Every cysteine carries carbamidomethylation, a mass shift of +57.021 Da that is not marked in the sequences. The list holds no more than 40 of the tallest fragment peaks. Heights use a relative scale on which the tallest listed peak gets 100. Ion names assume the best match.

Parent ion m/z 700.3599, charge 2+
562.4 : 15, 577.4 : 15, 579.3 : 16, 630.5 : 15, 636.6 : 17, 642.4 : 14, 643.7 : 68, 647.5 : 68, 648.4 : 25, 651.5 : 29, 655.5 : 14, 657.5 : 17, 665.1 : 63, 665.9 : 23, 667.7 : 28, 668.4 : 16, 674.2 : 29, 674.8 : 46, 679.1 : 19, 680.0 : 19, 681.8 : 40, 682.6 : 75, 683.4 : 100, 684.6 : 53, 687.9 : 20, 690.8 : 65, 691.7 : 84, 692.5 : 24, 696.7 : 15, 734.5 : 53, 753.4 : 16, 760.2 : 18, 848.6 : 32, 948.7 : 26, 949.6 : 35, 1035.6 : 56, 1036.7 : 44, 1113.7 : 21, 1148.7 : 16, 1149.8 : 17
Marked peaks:
m/z 630.5: y5-NH3
m/z 643.7: y11++
m/z 647.5: y5
m/z 691.7: p-H2O++
m/z 734.5: y6
m/z 753.4: b8
m/z 948.7: y8
m/z 1035.6: y9
m/z 1036.7: y9 isotope
m/z 1148.7: y10
Possible sequences:
#1 GGHLSTLSTEEIR (prob. 99%)
Modified residues: none
Formula: C58H98N18O22
Calculated monoisotopic mass: 1398.7103 Da
Share of listed intensity explained: 33%
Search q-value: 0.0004
Protein: Biorientation of chromosomes in cell division protein 1-like 1 (Bod1l, E9Q6J5)
Position in protein: 2057-2069
Taxon: Mus musculus

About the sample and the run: Species: Mus musculus. Sample conditions: run type: fraction series; material: brain; extract: whole proteome, in-gel tryptic digest; fraction: 1. Digestion of the proteins employed trypsin. These are CID spectra acquired on LTQ Orbitrap. The fragment scans are low resolution (about ±0.5 m/z).